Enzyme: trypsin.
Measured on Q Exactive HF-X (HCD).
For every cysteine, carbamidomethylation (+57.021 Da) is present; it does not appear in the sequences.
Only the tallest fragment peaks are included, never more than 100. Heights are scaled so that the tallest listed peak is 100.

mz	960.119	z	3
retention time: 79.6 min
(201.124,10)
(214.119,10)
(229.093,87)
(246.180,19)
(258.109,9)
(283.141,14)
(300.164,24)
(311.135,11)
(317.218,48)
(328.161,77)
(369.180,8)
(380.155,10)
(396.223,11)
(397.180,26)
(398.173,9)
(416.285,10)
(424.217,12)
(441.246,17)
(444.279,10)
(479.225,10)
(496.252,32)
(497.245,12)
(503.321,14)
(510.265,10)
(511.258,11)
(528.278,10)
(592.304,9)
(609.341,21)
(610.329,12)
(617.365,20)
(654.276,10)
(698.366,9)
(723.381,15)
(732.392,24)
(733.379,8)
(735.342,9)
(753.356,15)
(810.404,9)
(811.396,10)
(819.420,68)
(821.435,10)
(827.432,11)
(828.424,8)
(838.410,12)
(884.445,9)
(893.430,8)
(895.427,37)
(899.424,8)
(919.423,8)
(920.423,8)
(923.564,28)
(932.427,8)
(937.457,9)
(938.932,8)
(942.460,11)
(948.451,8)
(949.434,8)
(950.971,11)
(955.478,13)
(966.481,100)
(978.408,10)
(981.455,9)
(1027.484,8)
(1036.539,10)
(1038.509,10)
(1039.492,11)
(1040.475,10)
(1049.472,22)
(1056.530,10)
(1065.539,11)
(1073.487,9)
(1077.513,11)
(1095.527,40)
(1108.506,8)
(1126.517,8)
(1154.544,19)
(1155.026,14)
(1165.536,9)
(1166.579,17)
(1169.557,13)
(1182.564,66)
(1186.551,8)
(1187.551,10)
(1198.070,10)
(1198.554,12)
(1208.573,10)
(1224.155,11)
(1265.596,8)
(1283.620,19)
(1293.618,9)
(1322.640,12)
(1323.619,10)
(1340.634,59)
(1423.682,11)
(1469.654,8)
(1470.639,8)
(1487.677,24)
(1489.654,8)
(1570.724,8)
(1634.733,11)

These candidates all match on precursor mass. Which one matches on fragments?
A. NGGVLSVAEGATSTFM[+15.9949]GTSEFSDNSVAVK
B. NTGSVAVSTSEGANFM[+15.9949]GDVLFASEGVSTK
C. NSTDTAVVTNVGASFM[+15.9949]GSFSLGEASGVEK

Best fit: A
b and y ions matched to peaks: 23 for A, 0 for B and 1 for C.

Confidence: very strong
Assigned peaks: 246.180 (y2); 317.218 (y3); 416.285 (y4); 503.321 (y5); 617.365 (y6); 732.392 (y7); 819.420 (y8); 966.481 (y9); 1095.527 (y10); 1182.564 (y11); 1283.620 (y12); 1340.634 (y13); 1487.677 (y14); 1634.733 (y15); 1126.517 (y22^2); 229.093 (b3); 328.161 (b4); 441.246 (b5); 528.278 (b6); 827.432 (b9); 884.445 (b10); 955.478 (b11); 1056.530 (b12); 1077.513 (y10-H2O); 1165.536 (y11-NH3); 1265.596 (y12-H2O); 1322.640 (y13-H2O); 1323.619 (y13-NH3); 1469.654 (y14-H2O); 1470.639 (y14-NH3); 735.342 (y14-H2O^2); 311.135 (b4-NH3); 424.217 (b5-NH3); 510.265 (b6-H2O); 511.258 (b6-NH3); 609.341 (b7-H2O); 610.329 (b7-NH3); 810.404 (b9-NH3); 937.457 (b11-H2O); 1038.509 (b12-H2O); 1039.492 (b12-NH3); 300.164 (a4); 201.124 (internal LS); 214.119 (internal GGV); 258.109 (internal AEG)